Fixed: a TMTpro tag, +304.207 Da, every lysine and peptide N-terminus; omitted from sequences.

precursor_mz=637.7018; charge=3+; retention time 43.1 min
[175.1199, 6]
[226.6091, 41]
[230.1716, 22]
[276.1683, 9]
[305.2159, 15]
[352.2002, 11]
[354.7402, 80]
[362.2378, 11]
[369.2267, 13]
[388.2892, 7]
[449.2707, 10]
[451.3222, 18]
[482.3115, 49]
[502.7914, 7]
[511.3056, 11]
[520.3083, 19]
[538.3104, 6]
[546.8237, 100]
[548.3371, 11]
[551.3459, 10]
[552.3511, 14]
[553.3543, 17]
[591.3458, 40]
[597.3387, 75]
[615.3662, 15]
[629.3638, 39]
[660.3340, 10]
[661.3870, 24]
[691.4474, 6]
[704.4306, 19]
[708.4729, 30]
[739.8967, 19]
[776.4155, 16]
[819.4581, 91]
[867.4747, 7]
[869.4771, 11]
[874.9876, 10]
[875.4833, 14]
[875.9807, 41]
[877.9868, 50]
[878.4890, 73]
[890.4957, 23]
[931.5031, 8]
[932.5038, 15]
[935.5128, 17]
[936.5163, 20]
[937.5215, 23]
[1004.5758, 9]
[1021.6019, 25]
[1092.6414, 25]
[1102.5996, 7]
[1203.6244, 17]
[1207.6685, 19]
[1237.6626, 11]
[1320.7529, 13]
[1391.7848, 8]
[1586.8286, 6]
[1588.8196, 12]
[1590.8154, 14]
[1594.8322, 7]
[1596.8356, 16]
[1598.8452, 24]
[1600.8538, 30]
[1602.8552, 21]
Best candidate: GSAALDAPTDTRK [near certain, 99%]
Elemental formula: C69[13C]14H141N19[15N]4O27; Precursor mass error: +6.1 ppm; Share of listed intensity explained: 42%; Backbone bonds with an ion: 9 of 12; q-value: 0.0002; Protein match: DNA repair endonuclease XPF (Ercc4, Q9QZD4); Location: 660-672
Peak assignments:
mz,ion
451.3222,y1 +K
708.4729,y3 +TR
354.7402,y3^2
1021.6019,y6 +PTD
511.3056,y6^2
1092.6414,y7 +A
546.8237,y7^2
1207.6685,y8 +D
1320.7529,y9 +L
1391.7848,y10 +A
362.2378,b1 +G
449.2707,b2 +S
520.3083,b3 +A
591.3458,b4 +A
704.4306,b5 +L
819.4581,b6 +D
890.4957,b7 +A
1203.6244,b10 +PTD
691.4474,y3-NH3
1004.5758,y6-NH3
502.7914,y6-NH3^2
538.3104,y7-NH3^2
305.2159,intact tag

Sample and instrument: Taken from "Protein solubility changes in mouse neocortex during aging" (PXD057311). The sample was prepared from Mus musculus. Recorded for this sample: run type: fraction series; material: neocortex; fraction: basic pH fraction 64. Digested with trypsin. Mass spectrometer Orbitrap Exploris 480, fragmentation HCD.